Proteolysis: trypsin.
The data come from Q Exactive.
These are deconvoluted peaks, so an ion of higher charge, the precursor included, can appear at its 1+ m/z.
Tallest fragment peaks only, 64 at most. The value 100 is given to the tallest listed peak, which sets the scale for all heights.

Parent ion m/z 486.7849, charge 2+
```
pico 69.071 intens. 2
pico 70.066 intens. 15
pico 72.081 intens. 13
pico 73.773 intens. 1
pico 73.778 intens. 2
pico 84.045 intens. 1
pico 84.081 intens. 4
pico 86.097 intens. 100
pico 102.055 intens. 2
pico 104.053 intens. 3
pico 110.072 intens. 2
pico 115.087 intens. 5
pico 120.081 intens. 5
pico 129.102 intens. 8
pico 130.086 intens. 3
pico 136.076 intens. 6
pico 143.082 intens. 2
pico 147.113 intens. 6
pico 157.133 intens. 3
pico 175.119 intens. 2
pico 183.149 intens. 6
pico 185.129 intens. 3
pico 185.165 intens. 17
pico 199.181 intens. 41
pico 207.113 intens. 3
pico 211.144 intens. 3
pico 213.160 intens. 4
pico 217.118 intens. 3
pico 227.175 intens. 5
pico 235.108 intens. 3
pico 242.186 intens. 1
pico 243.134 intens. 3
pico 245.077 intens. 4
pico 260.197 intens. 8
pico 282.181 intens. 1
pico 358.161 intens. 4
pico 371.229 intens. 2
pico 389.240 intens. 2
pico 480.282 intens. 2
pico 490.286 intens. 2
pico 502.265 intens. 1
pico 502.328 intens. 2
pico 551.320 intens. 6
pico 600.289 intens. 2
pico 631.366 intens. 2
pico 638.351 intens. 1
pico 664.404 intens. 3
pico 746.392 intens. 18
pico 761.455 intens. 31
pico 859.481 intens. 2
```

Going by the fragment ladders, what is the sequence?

The neutral mass of the precursor (m/z 486.7849, 2+) is 971.555 Da.

y series, read from the C-terminus, starting from water plus a proton (19.018):
y1 147.113: +128.095 = K
y2 260.197: +113.084 = L/I
y3 389.240: +129.043 = E
y4 502.328: +113.088 = L/I
y5 631.366: +129.038 = E
y6 746.392: +115.026 = D
y7 859.481: +113.089 = L/I
How far from the last y ion to MH+? 113.08 = L/I

The peptide LIDELELK is the match, with a theoretical mass of 971.554 Da. The ladders do not distinguish L from I.

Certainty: high, 99%
Fragment ions: 86.097 Imm-L/I; 199.181 a2; 746.392 y6; 260.197 y2; 129.102 y1-H2O; 147.113 y1; 227.175 b2; 245.077 DE internal; 84.081 Imm-K-NH3; 358.161 IDE internal; 130.086 y1-NH3; 243.134 EL internal; 859.481 y7; 631.366 y5; 371.229 y3-H2O; 502.328 y4; 389.240 y3; 102.055 Imm-E; 84.045 Imm-E-H2O; 242.186 y2-H2O